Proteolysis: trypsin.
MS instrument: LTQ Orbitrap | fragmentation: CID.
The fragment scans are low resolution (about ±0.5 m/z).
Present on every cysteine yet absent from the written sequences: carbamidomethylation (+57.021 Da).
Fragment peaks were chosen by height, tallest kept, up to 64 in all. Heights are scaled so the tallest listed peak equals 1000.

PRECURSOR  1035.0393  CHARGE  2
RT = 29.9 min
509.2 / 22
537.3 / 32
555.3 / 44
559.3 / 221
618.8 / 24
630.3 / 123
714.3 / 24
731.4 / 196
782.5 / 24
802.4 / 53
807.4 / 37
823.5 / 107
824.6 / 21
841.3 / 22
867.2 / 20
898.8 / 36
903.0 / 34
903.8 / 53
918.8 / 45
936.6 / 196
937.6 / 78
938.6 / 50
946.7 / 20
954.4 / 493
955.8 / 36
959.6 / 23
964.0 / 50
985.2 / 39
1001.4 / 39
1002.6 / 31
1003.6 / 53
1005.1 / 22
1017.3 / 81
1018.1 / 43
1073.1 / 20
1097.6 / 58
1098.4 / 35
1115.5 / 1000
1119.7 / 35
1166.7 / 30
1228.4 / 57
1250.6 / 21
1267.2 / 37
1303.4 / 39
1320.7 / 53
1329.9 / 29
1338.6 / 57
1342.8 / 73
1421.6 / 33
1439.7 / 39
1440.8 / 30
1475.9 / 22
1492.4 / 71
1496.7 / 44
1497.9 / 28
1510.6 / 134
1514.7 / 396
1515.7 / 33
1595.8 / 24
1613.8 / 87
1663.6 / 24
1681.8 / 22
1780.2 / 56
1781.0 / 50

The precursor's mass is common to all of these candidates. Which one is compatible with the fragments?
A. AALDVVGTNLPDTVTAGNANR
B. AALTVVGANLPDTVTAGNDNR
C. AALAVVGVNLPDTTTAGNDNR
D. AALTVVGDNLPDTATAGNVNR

Result: D, AALTVVGDNLPDTATAGNVNR. How many b and y ions match? 13 for A, 6 for B, 2 for C and 23 for D.

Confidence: high
Matched peaks:
559.3 y5
630.3 y6
731.4 y7
802.4 y8
1115.5 y11
1342.8 y13
1514.7 y15
1613.8 y16
807.4 y16 2+
964.0 y19 2+
555.3 b6
841.3 b9
954.4 b10
1166.7 b12
1338.6 b14
1510.6 b16
1681.8 b18
714.3 y7-NH3
1001.4 y10-NH3
1097.6 y11-H2O
1496.7 y15-H2O
1595.8 y16-H2O
537.3 b6-H2O
823.5 b9-H2O
936.6 b10-H2O
1250.6 b13-NH3
1320.7 b14-H2O
1421.6 b15-H2O
1515.7 y15 13C